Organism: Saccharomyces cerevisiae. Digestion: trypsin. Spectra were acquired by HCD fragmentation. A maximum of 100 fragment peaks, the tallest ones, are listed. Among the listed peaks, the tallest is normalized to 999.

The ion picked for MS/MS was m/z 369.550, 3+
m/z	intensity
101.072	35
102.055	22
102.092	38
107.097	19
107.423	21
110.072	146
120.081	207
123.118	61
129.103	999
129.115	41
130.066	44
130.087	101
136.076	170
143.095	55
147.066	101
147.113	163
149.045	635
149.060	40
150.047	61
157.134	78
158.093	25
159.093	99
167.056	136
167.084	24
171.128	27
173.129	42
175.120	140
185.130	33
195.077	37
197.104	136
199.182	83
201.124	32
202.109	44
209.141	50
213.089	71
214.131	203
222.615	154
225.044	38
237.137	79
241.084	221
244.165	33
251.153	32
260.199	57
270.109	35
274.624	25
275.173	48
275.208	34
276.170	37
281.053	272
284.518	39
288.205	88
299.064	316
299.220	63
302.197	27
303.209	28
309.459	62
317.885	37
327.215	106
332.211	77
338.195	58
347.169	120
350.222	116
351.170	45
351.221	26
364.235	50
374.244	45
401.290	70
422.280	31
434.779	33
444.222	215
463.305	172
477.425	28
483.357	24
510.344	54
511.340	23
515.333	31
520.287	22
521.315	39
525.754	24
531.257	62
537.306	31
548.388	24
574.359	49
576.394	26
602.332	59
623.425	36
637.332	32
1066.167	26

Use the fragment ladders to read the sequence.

The neutral mass is 1105.628 Da for the 3+ precursor at m/z 369.550.

The y series is read from the C-terminus and starts from water plus a proton (19.018):
y1 175.120: +156.102 = R
y3 347.169: +172.049 = a gap that may be D + G (this step gives no order)
y4 444.222: +97.053 = P
y5 531.257: +87.035 = S
Step from the final y ion to the whole peptide (MH+): 575.38 = a gap (residues unknown)

b ladder from the N-terminus, baseline proton = 1.007:
b2 237.137: +236.130 = a gap that may be H + V (this step gives no order)
b3 350.222: +113.085 = L/I
b4 463.305: +113.083 = L/I
b5 576.394: +113.089 = L/I

Reading, N- to C-terminus: [236.130]LLLSP[172.049]R (unresolved stretches are given as masses). Any L could be I.

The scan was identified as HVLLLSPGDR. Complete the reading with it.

Gap 236.130 -> HV (236.127)
Gap 172.049 -> GD (172.048)
Whole peptide: calculated 1105.624 Da, measured 1105.628.

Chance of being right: 99%
Identified fragments: 175.120 = y1+; 347.169 = y3+; 444.222 = y4+; 222.615 = y4++; 531.257 = y5+; 237.137 = b2+; 350.222 = b3+; 463.305 = b4+; 576.394 = b5+; 332.211 = b6++; 158.093 = y1-NH3+; 209.141 = a2+; 110.072 = imm(H); 129.115 = imm(R)